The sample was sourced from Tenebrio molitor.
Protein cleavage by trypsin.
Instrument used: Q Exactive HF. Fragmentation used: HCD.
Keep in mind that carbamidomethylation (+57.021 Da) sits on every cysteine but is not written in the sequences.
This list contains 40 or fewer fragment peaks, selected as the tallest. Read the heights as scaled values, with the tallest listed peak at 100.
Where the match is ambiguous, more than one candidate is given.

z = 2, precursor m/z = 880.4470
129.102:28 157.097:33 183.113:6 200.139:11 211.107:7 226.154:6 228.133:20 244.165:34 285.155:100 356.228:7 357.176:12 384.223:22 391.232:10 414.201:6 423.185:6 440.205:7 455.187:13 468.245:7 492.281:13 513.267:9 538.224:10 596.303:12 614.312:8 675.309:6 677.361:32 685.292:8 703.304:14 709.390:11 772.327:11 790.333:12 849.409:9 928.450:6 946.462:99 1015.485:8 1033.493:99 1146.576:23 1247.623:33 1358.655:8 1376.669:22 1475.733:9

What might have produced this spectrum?
GVQVETISPGDGQTFPK [confident]

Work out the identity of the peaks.
b(3) at 285.16 | y(9) at 946.46 | y(10) at 1033.49 | y(2) at 244.17 | y(12) at 1247.62 | b(2) at 157.10 | y(6) at 677.36 | a(2) at 129.10 | y(11) at 1146.58 | y(13) at 1376.67 | b(4) at 384.22 | int(VQ) at 228.13 | int(PGDGQ) at 455.19 | y(4) at 492.28 | b(6)-H2O at 596.30 | int(QVE) at 357.18 | b(7)-H2O at 709.39 | int(VQ-CO) at 200.14 | y(3) at 391.23 | b(5) at 513.27 | y(8) at 849.41 | y(14) at 1475.73 | y(10)-H2O at 1015.49 | b(6) at 614.31 | y(13)-H2O at 1358.66 | a(4) at 356.23 | y(2)-H2O at 226.15 | y(9)-H2O at 928.45